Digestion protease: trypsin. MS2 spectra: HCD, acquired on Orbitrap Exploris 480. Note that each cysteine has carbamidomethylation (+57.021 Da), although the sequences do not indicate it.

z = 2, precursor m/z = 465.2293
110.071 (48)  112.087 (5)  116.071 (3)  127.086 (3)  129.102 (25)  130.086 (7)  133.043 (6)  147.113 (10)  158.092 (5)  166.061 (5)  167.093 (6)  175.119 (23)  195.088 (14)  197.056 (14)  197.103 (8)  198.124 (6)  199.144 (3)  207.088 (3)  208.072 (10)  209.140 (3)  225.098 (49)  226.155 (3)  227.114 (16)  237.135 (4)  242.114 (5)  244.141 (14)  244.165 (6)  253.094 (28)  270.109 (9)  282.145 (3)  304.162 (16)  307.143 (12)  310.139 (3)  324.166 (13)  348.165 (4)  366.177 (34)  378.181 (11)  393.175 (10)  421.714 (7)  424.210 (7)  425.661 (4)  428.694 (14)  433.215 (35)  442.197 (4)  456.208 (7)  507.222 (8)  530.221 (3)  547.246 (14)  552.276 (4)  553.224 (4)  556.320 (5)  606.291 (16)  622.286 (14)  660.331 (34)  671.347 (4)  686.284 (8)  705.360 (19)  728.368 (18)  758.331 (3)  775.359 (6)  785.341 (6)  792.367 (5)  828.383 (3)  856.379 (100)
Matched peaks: 147.113 is y1 +K | 307.143 is y2 +C | 378.181 is y3 +A | 507.222 is y4 +E | 606.291 is y5 +V | 705.360 is y6 +V | 421.714 is y7(2+) +H | 225.098 is b2 +SH | 324.166 is b3 +V | 552.276 is b5 +VE | 129.102 is y1-H2O | 130.086 is y1-NH3 | 207.088 is b2-H2O | 197.103 is a2 | 110.071 is imm(H) | 133.043 is imm(C(cam))
Candidate sequences:
- SHVVEACK	99%
Mods: only the fixed ones
Mass error: +0.4 ppm
Backbone bonds with an ion: 7 of 7
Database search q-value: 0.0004
Observed mass: 928.444 Da
Specificity: one end was not made by the enzyme